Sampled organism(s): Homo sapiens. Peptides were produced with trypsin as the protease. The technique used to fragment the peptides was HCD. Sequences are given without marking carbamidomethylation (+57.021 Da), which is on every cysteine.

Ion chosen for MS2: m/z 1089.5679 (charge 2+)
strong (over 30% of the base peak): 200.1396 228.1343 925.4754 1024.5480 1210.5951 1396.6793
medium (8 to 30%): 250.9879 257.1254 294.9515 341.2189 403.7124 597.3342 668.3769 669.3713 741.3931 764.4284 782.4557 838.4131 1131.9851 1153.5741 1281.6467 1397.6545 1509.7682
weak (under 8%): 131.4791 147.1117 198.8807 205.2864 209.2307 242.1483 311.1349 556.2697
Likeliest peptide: NIIQQAIDAGEVPSYNAFVK with an M+1 precursor
Estimated confidence: good
Modified residues: none; Molecular formula: C98H153N25O31; Backbone bonds with an ion: 12 of 19; From protein: DnaJ homolog subfamily C member 9 (DNAJC9, Q8WXX5); Observed mass: 2177.121 Da (M+1 peak); Residues whose order the peaks leave open: N1-I2, P13-S14, Y15-V19
Identified fragments: 147.1117: y1 | 200.1396: a2 | 228.1343: b2 | 242.1483: int(IQ) | 257.1254: int(QQ) | 341.2189: b3 | 597.3342: b5 | 668.3769: b6 | 741.3931: y6 | 764.4284: b7-NH3 | 925.4754: y8 | 1024.5480: b10 | 1153.5741: b11 | 1210.5951: y11 | 1281.6467: y12 | 1396.6793: y13 | 1509.7682: y14